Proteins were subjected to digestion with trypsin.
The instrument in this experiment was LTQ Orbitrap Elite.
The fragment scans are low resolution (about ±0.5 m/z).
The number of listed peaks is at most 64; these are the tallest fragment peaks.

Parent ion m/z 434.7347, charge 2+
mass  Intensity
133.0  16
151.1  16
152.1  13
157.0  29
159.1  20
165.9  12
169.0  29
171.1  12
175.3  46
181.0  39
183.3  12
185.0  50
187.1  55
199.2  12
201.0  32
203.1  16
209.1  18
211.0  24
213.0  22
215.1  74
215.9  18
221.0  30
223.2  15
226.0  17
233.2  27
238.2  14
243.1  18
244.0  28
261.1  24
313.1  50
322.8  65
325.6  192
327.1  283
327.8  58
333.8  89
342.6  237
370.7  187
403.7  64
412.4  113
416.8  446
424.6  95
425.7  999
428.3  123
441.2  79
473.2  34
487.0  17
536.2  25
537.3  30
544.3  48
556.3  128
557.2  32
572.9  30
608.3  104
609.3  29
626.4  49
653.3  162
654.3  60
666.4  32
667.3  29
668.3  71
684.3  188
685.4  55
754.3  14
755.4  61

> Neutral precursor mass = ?
867.455 Da, where the mass equals 2 times (m/z − 1.00728).

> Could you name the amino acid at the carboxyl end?
Arginine, i.e. R.

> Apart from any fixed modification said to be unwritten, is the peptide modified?
Yes, list a heavy SILAC label on R7.

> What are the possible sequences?
LAQDPYR[+6.0201] (confidence 99%)

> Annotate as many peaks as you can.
b2 185.0, b3 313.1, y2-NH3 327.1, y5-H2O++ 333.8, y5++ 342.6, parent-H2O++ 425.7, b4 428.3, y3 441.2, y4 556.3, y4 isotope 557.2, y5 684.3, y5 isotope 685.4, y6 755.4